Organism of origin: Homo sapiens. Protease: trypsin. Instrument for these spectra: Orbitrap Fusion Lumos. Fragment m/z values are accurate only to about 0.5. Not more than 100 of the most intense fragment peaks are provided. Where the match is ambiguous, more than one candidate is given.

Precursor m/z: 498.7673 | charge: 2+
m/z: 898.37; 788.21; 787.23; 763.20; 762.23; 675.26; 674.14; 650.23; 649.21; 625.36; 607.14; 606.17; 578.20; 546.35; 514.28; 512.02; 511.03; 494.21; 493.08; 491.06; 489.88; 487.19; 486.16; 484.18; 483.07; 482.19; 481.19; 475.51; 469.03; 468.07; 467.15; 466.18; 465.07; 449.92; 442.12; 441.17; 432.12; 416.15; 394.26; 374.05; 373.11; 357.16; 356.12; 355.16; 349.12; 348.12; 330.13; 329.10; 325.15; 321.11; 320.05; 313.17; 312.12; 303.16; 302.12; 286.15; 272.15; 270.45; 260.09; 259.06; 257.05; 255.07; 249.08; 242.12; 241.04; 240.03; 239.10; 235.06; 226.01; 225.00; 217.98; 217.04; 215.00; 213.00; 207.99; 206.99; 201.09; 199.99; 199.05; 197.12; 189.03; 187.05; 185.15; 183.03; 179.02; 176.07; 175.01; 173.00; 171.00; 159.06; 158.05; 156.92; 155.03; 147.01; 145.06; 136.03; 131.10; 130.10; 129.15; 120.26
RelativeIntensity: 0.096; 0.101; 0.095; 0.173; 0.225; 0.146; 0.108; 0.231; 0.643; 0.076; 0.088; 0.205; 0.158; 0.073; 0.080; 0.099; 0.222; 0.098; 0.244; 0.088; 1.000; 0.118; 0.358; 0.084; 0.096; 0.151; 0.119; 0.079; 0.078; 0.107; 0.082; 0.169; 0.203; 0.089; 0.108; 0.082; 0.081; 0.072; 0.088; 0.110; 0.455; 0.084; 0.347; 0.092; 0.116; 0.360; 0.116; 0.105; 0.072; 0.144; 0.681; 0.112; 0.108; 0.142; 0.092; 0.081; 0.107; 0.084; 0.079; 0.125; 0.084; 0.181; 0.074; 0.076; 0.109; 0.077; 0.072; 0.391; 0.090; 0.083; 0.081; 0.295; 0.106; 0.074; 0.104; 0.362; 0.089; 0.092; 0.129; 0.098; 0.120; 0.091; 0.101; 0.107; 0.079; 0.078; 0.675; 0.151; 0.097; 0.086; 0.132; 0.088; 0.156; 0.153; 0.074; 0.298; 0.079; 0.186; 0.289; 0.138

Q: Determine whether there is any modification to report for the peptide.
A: The answer is no.

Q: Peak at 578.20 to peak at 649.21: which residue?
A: Observed difference: 71.01. Matching residue: alanine (A). Residue mass: 71.04.

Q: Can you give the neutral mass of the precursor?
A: By the relation M = (m/z − 1.00728) × 2, M is 995.520 Da.

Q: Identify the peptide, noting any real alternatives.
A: YALAAGQFR
Probability correct: 0.99
Lower-ranked matches: -

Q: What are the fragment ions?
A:
175.01	y1
206.99	a2
217.04	b2-H2O
235.06	b2
320.05	a3
325.15	y6^2+
330.13	b3-H2O
348.12	b3
432.12	y3-H2O
489.88	precursor-H2O^2+
578.20	y5
649.21	y6
650.23	y6 M+1
675.26	b7

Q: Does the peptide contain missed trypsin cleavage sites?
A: No, none.

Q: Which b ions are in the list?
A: b2, b3 and b7.

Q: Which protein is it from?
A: Spermatogenesis-associated protein 16 (SPATA16, Q9BXB7), residues 192 to 200.